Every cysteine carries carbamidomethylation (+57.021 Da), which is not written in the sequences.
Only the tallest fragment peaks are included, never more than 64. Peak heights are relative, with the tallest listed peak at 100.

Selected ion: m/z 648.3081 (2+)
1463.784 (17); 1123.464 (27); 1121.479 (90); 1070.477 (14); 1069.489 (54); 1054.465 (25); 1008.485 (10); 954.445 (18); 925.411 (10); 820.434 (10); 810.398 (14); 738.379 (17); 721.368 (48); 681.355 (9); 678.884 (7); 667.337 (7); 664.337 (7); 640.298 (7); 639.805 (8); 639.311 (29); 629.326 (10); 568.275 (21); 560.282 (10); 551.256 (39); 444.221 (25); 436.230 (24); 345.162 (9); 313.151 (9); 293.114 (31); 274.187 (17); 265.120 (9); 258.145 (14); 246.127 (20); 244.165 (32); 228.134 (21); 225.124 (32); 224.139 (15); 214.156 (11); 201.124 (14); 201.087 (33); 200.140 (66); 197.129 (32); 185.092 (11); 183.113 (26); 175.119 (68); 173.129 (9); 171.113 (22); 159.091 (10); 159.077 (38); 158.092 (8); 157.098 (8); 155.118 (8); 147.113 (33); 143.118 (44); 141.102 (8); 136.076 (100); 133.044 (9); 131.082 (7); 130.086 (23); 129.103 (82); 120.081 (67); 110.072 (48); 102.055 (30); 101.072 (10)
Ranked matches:
1) QLEDEIEYTR (0.99)
Modifications: none | Matched intensity: 33% | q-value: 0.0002 | Observed mass: 1294.602 Da | Order taken from the database: Q1-L2, E7-T9
Labelled peaks: 175.119 = y1; 568.275 = y4; 681.355 = y5; 810.398 = y6; 925.411 = y7; 1054.465 = y8; 1121.479 = b9; 158.092 = y1-NH3; 551.256 = y4-NH3; 664.337 = y5-NH3; 224.139 = b2-H2O; 225.124 = b2-NH3; 101.072 = a1; 214.156 = a2; 639.311 = parent-H2O++; 639.805 = parent-NH3++; 102.055 = immonium E; 136.076 = immonium Y

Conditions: Sample from Trypanosoma brucei. BioID streptavidin enrichment; short SDS-PAGE single band, reduction, alkylation, in-gel trypsin digest; nanoLC C18 108 min gradient on Q Exactive, positive mode, top-12 data-dependent HCD. Conditions of this sample: material: cells; time: bloodstream form. Protein cleavage by trypsin. The instrument in this experiment was Q Exactive. The peak lists were processed by MaxQuant, which moves fragments of known charge to their 1+ m/z.